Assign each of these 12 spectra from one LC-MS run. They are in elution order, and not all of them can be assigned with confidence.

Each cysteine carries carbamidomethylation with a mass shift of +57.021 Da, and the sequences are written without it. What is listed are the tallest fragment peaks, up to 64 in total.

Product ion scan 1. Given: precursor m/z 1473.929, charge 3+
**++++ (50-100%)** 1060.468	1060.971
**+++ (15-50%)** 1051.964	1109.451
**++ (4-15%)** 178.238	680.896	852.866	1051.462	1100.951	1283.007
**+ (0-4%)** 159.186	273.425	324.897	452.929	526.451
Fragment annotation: none made
Potential peptides: not identified

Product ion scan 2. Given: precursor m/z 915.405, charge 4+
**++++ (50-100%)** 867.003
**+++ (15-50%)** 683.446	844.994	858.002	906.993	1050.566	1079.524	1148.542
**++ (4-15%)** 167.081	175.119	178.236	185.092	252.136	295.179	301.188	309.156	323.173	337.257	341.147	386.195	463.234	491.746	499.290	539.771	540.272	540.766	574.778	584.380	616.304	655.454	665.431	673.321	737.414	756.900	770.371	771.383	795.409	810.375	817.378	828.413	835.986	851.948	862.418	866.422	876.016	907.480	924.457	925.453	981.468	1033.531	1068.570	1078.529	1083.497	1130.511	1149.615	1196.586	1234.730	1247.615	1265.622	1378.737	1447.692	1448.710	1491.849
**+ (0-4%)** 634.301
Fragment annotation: none made
Potential peptides: no confident match

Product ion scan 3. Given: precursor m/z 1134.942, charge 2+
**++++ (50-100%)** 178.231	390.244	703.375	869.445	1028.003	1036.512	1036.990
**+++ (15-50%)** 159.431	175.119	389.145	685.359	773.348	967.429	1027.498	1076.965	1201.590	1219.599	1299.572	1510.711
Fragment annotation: none made
Potential peptides: unassigned

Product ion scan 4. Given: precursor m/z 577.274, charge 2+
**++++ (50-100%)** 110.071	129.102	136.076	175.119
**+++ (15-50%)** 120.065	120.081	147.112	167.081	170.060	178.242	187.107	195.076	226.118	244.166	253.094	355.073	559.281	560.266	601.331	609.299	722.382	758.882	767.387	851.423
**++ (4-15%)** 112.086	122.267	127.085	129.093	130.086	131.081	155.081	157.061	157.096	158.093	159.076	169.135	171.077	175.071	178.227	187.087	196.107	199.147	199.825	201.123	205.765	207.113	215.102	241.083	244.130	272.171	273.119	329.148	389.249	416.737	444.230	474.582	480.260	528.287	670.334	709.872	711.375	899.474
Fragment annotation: none made
Potential peptides: unassigned

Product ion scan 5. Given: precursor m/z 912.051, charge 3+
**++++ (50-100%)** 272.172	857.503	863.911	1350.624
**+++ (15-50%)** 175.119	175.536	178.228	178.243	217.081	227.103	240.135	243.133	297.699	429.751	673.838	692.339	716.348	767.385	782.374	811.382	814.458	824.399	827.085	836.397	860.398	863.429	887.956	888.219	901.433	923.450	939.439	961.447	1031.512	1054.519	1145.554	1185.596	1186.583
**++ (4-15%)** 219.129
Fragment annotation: none made
Potential peptides: unidentified

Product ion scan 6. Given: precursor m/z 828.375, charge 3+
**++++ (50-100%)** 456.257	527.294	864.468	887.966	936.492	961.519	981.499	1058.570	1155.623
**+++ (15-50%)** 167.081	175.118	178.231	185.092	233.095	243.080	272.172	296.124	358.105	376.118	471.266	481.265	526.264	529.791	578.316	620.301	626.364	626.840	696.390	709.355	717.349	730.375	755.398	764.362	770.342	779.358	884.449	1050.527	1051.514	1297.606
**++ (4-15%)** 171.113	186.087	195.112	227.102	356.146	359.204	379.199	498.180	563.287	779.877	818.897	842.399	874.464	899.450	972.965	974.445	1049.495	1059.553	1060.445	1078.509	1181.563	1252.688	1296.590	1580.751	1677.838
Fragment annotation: 456.257 y4 | 527.294 y5 | 175.118 y1 | 272.172 y2 | 1297.606 b11 | 359.204 y3
Potential peptides:
* RSPNTQLSVS[Phospho]FDESCAPAPSPR (very weak)
* RSPNTQLSVSFDES[Phospho]CAPAPSPR (very weak)
* RS[Phospho]PNTQLSVSFDESCAPAPSPR (very weak)
* RSPNTQLS[Phospho]VSFDESCAPAPSPR (very weak)
The site of the modification is ambiguous.

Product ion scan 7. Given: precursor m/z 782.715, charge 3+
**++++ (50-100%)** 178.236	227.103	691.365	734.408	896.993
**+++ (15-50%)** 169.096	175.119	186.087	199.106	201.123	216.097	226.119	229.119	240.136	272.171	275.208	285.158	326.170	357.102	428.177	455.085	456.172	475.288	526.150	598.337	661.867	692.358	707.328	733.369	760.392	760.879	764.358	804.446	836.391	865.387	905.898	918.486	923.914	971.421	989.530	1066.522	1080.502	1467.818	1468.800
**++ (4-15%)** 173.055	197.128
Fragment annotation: 734.408 y13^2+ | 896.993 y16^2+ | 357.102 b4-98 | 456.172 b5-98 | 326.170 VPE internal | 1467.818 y13 | 455.085 b4 | 275.208 y2 | 173.055 b2
Potential peptides:
* GDS[Phospho]DVPEVPPSSDRTPEILKK (strong)
Modifications: phosphorylation on S3; Theoretical neutral mass: 2345.1152 Da; Share of listed intensity explained: 27%; Order not shown by the fragments: G1-D2, S3-D4, P6-V8, P9-L19

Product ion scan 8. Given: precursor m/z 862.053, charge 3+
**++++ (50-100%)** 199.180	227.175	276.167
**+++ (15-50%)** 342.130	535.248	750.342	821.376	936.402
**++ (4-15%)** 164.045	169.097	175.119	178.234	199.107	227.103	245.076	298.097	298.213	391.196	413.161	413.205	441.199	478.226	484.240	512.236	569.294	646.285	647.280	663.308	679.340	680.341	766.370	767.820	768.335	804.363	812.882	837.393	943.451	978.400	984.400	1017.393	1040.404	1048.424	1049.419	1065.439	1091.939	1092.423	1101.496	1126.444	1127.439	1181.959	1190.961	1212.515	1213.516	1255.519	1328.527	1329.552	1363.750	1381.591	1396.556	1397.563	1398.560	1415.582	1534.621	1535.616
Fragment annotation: none made
Potential peptides: unassigned

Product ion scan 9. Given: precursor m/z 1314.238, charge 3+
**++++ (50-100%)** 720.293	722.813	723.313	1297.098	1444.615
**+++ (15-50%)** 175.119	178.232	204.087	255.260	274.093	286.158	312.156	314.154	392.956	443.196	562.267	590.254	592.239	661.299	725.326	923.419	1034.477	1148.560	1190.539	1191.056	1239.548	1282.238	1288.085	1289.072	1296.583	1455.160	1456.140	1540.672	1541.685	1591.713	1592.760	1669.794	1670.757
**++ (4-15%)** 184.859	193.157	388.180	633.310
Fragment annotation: none made
Potential peptides: no reliable match

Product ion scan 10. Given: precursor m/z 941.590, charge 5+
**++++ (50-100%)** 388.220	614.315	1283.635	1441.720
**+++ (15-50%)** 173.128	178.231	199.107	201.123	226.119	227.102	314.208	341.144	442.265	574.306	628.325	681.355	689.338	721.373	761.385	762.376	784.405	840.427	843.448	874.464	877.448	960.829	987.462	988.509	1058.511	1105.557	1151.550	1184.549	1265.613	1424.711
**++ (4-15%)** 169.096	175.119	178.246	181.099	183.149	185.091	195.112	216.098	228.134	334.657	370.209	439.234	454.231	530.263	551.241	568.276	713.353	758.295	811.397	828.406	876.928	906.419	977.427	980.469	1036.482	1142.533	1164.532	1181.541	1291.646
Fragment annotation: none made
Potential peptides: unknown

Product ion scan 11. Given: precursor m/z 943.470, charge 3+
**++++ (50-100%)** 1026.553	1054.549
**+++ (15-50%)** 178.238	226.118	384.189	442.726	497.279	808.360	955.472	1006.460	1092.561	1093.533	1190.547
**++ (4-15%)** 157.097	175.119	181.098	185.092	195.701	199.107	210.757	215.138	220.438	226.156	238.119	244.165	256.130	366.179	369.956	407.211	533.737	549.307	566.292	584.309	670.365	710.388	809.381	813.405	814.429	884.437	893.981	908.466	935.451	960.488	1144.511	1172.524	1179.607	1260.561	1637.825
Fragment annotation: none made
Potential peptides: no peptide assigned

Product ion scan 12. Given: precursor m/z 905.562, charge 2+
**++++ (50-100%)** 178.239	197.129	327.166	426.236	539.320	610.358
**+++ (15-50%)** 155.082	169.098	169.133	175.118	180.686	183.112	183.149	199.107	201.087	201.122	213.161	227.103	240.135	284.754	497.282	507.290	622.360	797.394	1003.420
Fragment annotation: none made
Potential peptides: unassigned

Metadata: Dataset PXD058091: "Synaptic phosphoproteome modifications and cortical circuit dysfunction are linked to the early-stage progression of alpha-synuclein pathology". The sample analysed here came from Mus musculus. Protease for the digest: trypsin. Instrument: Orbitrap Fusion Lumos; fragmentation: HCD.